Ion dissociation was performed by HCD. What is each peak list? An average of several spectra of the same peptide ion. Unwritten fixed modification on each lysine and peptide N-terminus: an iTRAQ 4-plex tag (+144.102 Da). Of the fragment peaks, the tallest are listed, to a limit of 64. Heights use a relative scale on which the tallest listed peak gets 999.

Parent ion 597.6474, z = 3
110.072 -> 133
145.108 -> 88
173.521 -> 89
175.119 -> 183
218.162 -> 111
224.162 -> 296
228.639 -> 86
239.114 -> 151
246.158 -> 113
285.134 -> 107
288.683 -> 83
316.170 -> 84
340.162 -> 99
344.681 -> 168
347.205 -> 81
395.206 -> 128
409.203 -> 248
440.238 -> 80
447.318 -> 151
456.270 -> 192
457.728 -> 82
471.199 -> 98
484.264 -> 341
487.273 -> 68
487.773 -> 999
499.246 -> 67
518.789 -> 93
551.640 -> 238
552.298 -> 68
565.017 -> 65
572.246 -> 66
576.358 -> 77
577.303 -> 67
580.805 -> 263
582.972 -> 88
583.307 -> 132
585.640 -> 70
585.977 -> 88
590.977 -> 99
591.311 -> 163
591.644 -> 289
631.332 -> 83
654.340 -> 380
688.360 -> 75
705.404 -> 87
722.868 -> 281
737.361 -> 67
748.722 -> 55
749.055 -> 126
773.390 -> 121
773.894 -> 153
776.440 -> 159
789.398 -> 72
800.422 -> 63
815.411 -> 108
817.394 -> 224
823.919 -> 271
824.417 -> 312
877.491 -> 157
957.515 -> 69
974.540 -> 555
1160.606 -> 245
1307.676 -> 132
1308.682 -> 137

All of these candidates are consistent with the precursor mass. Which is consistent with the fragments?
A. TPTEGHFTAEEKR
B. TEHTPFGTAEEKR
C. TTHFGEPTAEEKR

Answer C: TTHFGEPTAEEKR. A count of matched b and y ions gives 11 for A, 11 for B and 27 for C.

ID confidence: 99%
Interpreted peaks: 110.072 (imm. H), 145.108 (intact tag), 175.119 (y1), 218.162 (a1), 224.162 (y2^2+), 239.114 (internal TH), 246.158 (b1), 285.134 (internal HF), 288.683 (y3^2+), 316.170 (b4^2+), 344.681 (b5^2+), 347.205 (b2), 409.203 (b6^2+), 447.318 (y2), 456.270 (a3), 457.728 (b7^2+), 471.199 (internal HFGE), 484.264 (b3), 487.773 (y7^2+), 499.246 (b8-H2O^2+), 552.298 (y8^2+), 576.358 (y3), 580.805 (y9^2+), 591.644 (parent-H2O^3+), 631.332 (b4), 654.340 (y10^2+), 688.360 (b5), 705.404 (y4), 722.868 (y11^2+), 773.390 (y12^2+), 773.894 (y12^2+ M+1), 776.440 (y5), 789.398 (a6), 800.422 (internal PTAEEK), 817.394 (b6), 877.491 (y6), 957.515 (y7-NH3), 974.540 (y7), 1160.606 (y9), 1307.676 (y10), 1308.682 (y10 M+1)